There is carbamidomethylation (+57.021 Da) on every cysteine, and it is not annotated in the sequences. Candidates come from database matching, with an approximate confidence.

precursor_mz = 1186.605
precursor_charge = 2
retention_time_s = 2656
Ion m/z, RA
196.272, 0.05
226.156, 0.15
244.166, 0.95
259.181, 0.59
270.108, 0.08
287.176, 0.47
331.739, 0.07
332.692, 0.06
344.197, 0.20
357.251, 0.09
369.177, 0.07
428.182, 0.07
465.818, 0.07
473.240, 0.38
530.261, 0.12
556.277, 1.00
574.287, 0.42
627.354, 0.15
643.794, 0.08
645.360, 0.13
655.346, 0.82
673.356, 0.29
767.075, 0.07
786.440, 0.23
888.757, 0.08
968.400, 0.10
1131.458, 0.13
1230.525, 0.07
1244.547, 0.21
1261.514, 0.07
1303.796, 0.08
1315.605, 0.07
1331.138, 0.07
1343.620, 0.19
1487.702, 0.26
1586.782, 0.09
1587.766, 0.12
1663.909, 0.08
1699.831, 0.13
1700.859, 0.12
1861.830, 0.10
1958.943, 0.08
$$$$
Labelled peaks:
244.166 y2 +PK
357.251 y3 +I
1487.702 y13
1586.782 y14 +V
287.176 b2 +(+26.02)-LF
344.197 b3 +G
473.240 b4 +E
574.287 b5 +T
673.356 b6 +V
786.440 b7 +I
226.156 y2-H2O
556.277 b5-H2O
655.346 b6-H2O
259.181 a2
645.360 a6
428.182 internal YTY
ID: (+26.02)-LFGETVIVGSSKDDNYTYIPK (0.40)
Measured neutral mass: 2371.195 Da

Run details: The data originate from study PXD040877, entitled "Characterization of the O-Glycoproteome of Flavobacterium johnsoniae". Sample origin: Flavobacterium johnsoniae UW101. Recorded for this sample: strain: UW101; extract: SDS-PAGE gel bands, trypsin digest. The proteins had been digested by trypsin. Measured on Orbitrap Fusion Lumos.